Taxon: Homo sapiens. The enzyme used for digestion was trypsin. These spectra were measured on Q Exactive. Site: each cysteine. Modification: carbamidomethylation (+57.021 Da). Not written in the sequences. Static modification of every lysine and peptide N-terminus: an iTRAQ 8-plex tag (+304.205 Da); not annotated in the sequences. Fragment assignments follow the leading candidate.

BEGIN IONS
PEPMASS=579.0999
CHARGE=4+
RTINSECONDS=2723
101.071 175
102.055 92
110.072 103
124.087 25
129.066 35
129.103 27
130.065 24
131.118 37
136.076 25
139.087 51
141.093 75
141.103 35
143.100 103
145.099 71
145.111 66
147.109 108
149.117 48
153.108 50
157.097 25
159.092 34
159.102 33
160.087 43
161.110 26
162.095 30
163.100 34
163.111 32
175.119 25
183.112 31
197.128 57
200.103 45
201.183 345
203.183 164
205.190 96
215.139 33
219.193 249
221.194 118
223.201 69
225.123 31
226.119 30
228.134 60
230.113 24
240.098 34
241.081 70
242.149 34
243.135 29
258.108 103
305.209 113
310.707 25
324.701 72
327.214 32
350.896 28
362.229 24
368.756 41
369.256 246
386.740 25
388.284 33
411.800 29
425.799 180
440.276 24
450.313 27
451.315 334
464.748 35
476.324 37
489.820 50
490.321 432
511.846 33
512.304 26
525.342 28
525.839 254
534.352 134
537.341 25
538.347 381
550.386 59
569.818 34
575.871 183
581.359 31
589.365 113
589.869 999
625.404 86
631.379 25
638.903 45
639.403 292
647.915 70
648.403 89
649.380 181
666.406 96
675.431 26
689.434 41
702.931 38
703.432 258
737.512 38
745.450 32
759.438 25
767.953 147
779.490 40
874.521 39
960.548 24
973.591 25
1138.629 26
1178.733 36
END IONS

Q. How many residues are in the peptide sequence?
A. Its length is 12 residues.

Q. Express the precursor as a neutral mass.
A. Subtract 1.00728 from the m/z and multiply the result by 4: 2312.370 Da.

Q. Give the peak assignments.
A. 451.315 y1 | 538.347 y2 | 666.406 y3 | 779.490 y4 | 737.512 b1 | 369.256 b1^2 | 425.799 b2^2 | 490.321 b3^2 | 525.839 b4^2 | 1178.733 b5 | 589.869 b5^2 | 639.403 b6^2 | 703.432 b7^2 | 767.953 b8^2 | 649.380 y3-NH3 | 324.701 y3-H2O^2 | 581.359 b5-NH3^2 | 759.438 b8-NH3^2 | 200.103 internal AQ | 215.139 internal LE-CO | 225.123 internal LE-H2O | 228.134 internal QV | 230.113 internal QE-CO | 240.098 internal QE-H2O | 242.149 internal LQ | 243.135 internal LE | 258.108 internal QE | 101.071 imm(Q) | 102.055 imm(E) | 305.209 tag ion

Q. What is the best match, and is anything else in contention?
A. KLEAQVQELQSK (confidence 0.99)